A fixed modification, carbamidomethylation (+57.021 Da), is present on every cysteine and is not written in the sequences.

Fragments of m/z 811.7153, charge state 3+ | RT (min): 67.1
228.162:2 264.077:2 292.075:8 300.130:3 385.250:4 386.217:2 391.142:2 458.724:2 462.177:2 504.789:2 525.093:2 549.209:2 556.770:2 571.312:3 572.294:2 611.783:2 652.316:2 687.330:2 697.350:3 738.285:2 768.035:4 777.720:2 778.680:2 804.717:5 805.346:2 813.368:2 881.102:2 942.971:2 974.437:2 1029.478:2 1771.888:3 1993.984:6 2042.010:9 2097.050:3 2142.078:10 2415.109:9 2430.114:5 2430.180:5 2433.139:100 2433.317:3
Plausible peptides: {"MCVASNTTMNHLFAGINADPLR": 0.90}
Formula: C102H165N31O32S3; Theoretical neutral mass: 2432.1399 Da; Intensity explained: 16%; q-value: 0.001; Measured neutral mass: 2432.124 Da; Order not fixed by the main ion series: N6-N17, A18-D19, P20-R22
Peak identities: {"264.08": "a2", "292.08": "b2", "385.25": "y3", "391.14": "b3", "462.18": "b4", "549.21": "b5", "571.31": "y5", "768.04": "y21(3+)", "942.97": "y17(2+)", "2142.08": "y20"}

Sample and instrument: Protease used: trypsin.